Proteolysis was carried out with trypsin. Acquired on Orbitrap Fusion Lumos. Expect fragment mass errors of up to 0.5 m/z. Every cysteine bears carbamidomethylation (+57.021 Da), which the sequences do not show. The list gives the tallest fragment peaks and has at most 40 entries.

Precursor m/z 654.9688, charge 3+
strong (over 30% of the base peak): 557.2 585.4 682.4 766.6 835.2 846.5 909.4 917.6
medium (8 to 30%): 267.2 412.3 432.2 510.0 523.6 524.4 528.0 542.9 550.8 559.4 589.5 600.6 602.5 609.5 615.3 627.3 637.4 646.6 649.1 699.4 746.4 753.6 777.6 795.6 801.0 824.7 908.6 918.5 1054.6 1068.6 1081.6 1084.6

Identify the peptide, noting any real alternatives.
1. YMHGQEYHAFNPDVVR	0.99

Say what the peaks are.
y5 = 585.4; y6 = 699.4; y7 = 846.5; y8 = 917.6; y9 = 1054.6; y9(2+) = 528.0; y10(2+) = 609.5; y13(2+) = 766.6; y14(2+) = 835.2; y14(3+) = 557.2; b3 = 432.2; b6 = 746.4; b7 = 909.4; b8(2+) = 523.6; b9(2+) = 559.4; y6-17 = 682.4; a2 = 267.2; precursor-18(3+) = 649.1; y8 M+1 = 918.5

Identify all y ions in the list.
y5, y6, y7, y8, y9, y10, y13 and y14.

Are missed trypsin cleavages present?
Missed sites: 0.

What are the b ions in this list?
b3, b6, b7, b8 and b9.

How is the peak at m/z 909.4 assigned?
It is b7 at m/z 909.4: the first 7 residues (YMHGQEY), charge 1+.